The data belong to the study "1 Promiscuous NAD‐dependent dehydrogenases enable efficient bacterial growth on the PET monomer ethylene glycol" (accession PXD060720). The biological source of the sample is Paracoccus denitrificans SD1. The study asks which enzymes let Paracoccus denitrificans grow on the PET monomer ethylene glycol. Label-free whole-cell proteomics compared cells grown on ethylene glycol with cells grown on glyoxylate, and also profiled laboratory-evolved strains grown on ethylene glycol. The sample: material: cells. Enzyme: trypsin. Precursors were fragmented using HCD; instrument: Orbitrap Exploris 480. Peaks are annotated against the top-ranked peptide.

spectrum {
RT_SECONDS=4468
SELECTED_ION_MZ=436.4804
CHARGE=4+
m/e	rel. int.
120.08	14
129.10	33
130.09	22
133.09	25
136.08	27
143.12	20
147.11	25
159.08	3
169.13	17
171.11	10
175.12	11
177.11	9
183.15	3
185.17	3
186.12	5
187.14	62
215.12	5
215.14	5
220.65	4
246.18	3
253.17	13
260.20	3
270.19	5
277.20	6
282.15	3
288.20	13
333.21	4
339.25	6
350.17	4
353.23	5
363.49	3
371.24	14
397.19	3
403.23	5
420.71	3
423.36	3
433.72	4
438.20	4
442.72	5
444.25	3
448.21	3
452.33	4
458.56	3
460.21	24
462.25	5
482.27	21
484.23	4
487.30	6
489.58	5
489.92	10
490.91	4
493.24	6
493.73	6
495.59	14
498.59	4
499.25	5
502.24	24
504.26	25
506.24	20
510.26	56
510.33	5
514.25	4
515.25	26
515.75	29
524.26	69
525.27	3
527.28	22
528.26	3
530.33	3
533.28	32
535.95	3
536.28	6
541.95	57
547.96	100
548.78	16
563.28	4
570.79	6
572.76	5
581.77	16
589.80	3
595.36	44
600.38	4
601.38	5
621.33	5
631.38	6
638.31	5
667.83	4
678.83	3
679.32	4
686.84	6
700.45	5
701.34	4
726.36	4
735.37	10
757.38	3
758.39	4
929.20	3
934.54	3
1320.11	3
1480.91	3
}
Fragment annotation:
ion	m/z
y1-H2O	129.10
y1-NH3	130.09
imm(Y)	136.08
y1	147.11
int. GT	159.08
b3²⁺	186.12
a2	187.14
b2	215.14
y2	246.18
int. LR	270.19
y3	333.21
b3-H2O	353.23
b3	371.24
y8-H2O²⁺	433.72
y8²⁺	442.72
int. RPID	482.27
y13³⁺	510.26
y9-H2O²⁺	515.25
y9-NH3²⁺	515.75
y9²⁺	524.26
y14³⁺	547.96
y10-H2O²⁺	572.76
y10²⁺	581.77
y11²⁺	638.31
y12²⁺	686.84
Peptide candidates:
* TLRPIDYGTLIESVK + a calcium ion in place of two protons (+37.947 Da) (site open) (90%)
Organism: Paracoccus denitrificans | Observed mass: 1741.892 Da